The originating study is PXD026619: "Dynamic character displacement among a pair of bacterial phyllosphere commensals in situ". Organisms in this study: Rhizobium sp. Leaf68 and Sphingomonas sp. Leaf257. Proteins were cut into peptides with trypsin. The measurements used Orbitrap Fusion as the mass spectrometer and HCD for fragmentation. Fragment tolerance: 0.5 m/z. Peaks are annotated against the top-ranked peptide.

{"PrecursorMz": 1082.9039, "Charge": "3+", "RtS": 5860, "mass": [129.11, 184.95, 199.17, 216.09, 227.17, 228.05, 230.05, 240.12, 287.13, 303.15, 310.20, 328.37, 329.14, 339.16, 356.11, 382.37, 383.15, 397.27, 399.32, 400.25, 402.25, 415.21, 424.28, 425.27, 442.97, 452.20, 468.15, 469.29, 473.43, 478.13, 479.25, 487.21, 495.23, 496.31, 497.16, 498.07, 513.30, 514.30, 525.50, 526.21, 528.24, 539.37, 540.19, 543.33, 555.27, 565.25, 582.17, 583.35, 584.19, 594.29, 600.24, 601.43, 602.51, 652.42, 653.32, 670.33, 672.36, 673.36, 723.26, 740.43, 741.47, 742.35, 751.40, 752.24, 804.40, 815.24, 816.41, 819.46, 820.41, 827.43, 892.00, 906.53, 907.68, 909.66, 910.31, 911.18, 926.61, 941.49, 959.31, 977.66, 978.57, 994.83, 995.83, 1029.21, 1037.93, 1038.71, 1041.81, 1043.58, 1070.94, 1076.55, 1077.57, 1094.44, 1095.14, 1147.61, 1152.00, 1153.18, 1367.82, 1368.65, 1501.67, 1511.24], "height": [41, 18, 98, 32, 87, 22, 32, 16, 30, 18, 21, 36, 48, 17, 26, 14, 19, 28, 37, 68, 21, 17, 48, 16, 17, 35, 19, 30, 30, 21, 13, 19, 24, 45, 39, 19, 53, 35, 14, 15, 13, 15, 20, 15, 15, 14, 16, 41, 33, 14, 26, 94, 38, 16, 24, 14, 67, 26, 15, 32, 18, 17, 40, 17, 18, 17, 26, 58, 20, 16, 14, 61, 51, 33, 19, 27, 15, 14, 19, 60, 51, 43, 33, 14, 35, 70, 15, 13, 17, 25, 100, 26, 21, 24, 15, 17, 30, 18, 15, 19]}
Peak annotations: y2 +QR 303.15; y3 +V 402.25; y4 +A 473.43; y6 +GA 601.43; y7 +A 672.36; y8 +F 819.46; y9 +S 906.53; y10 +A 977.66; y11 +V 1076.55; y12 +A 1147.61; y16 2+ 751.40; y19 2+ +STK 909.66; y21 2+ +GL 994.83; y22 2+ +S 1037.93; y24 2+ +DL 1152.00; y29 2+ 1367.82; b2 +LL 227.17; b3 +T 328.37; b5 +NA 513.30; b6 +S 600.24; y22-H2O 2+ 1029.21; b3-H2O 310.20; b4-H2O 424.28; b5-H2O 495.23; b5-NH3 496.31; b7-NH3 670.33; b8-H2O 740.43; b9-H2O 827.43; b10-H2O 926.61; b22-H2O 2+ 1041.81; a2 199.17; y6-H2O or b6-NH3 583.35; y6 M+1 602.51; y7 M+1 673.36; b8-H2O M+1 741.47; y8 M+1 820.41
Rank 1: LLTNASSASVDLSGLSTKPAADAVASFAGAAVQR 99%
Modifications: none
Chemical formula: C139H232N40O49
Calculated monoisotopic mass: 3245.6892 Da
Precursor mass error: +0.2 ppm
Matched intensity: 46%
Bond coverage: 19 of 33
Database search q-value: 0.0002
Protein: Probable cytosol aminopeptidase (pepA, A0ABU5LL30)
Residues: 92-125
Observed mass: 3245.690 Da